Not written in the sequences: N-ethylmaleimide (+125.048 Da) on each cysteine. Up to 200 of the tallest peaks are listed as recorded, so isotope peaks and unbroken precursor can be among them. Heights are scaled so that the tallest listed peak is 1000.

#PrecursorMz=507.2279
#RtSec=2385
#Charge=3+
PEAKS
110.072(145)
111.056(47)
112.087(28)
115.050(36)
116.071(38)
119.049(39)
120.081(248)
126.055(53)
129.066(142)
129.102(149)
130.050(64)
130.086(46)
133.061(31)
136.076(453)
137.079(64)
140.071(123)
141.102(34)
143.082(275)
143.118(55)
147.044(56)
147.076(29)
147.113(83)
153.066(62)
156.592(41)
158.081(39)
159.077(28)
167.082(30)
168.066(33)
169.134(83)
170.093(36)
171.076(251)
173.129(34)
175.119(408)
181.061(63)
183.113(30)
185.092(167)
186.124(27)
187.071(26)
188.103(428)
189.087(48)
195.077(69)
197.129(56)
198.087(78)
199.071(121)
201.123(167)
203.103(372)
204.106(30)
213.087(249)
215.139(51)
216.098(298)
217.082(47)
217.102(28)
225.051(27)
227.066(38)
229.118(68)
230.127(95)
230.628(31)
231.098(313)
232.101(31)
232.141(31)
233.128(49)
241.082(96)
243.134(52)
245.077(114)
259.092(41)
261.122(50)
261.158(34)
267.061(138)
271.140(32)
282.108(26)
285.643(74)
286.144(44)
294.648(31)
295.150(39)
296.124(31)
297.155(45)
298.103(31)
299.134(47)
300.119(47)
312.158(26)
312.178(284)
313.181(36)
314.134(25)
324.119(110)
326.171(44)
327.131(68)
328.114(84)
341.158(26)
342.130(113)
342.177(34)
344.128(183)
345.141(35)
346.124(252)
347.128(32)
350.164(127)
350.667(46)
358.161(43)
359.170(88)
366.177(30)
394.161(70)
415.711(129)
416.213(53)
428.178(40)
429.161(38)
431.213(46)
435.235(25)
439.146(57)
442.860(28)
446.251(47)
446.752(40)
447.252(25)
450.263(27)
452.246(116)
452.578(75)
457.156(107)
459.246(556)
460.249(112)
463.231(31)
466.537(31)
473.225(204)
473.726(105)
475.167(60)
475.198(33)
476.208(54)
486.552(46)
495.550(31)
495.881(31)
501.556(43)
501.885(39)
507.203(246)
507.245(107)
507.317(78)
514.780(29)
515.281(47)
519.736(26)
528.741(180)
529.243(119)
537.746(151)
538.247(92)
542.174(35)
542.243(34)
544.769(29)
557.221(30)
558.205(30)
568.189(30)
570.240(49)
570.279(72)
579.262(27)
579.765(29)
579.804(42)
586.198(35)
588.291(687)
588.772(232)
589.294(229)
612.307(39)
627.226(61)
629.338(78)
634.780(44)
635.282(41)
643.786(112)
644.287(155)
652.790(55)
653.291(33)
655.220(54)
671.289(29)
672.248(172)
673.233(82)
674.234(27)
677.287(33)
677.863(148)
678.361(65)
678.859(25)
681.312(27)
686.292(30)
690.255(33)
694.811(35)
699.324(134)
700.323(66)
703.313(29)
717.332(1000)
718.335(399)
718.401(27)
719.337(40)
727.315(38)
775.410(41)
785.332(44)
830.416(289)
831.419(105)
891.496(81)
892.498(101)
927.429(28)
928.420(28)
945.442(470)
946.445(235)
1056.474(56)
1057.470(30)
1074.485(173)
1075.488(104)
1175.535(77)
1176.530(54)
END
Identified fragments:
175.119 y1 +R
312.178 y2 +H
156.592 y2++
459.246 y3 +F
230.127 y3++
588.291 y4 +E
294.648 y4++
717.332 y5 +E
359.170 y5++
830.416 y6 +I
415.711 y6++
945.442 y7 +D
473.225 y7++
1074.485 y8 +E
537.746 y8++
1175.535 y9 +T
652.790 y10++ +E
703.313 y11++ +T
216.098 b2 +NT
345.141 b3 +E
690.255 b6 +TED
295.150 y2-NH3
570.279 y4-H2O
285.643 y4-H2O++
699.324 y5-H2O
350.164 y5-H2O++
927.429 y7-H2O
928.420 y7-NH3
1056.474 y8-H2O
528.741 y8-H2O++
579.262 y9-H2O++
643.786 y10-H2O++
198.087 b2-H2O
199.071 b2-NH3
327.131 b3-H2O
328.114 b3-NH3
428.178 b4-H2O
429.161 b4-NH3
557.221 b5-H2O
558.205 b5-NH3
672.248 b6-H2O
673.233 b6-NH3
785.332 b7-H2O
188.103 a2
501.556 precursor-NH3+++
201.123 DI-CO internal
203.103 TE-CO internal
213.087 TE-H2O internal
215.139 IE-CO internal
217.082 ED-CO internal
227.066 ED-H2O internal
229.118 DI internal
231.098 TE internal
241.082 EE-H2O internal
243.134 IE internal
245.077 ED internal
259.092 EE internal
346.124 TED internal
358.161 EDI internal
475.167 ETED internal
110.072 immonium H
112.087 immonium R-NH3
120.081 immonium F
204.106 TE-CO internal isotope
217.102 b2 isotope
230.628 y3++ isotope
232.101 TE internal isotope
286.144 y4-H2O++ isotope
313.181 y2 isotope
347.128 TED internal isotope
350.667 y5-H2O++ isotope
416.213 y6++ isotope
460.249 y3 isotope
473.726 y7++ isotope
529.243 y8-H2O++ isotope
538.247 y8++ isotope
579.765 y9-H2O++ isotope
589.294 y4 isotope
644.287 y10-H2O++ isotope
653.291 y10++ isotope
674.234 b6-NH3 isotope
700.323 y5-H2O isotope
718.335 y5 isotope
719.337 y5 2nd isotope
831.419 y6 isotope
946.445 y7 isotope
1057.470 y8-H2O isotope
1075.488 y8 isotope
1176.530 y9 isotope
Candidate: NTETEDIEEFHR [secure, 99%]
Molecular formula: C63H94N18O26; Theoretical neutral mass: 1518.6587 Da; Precursor mass error: +2.1 ppm; Bond coverage: 11 of 11; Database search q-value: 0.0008; Source protein: Vitellogenin-2 (vit-2, P05690); Order taken from the database: none

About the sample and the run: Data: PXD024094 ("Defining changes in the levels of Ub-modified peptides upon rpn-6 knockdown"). The sample was obtained from Caenorhabditis elegans. Worms lysed in urea, trypsin digested, diGly (K-ε-GG) antibody enrichment of Ub-peptides, C18 StageTip cleanup, label-free LC-MS/MS on Q Exactive Plus. Protease used: trypsin. Precursors were fragmented using HCD.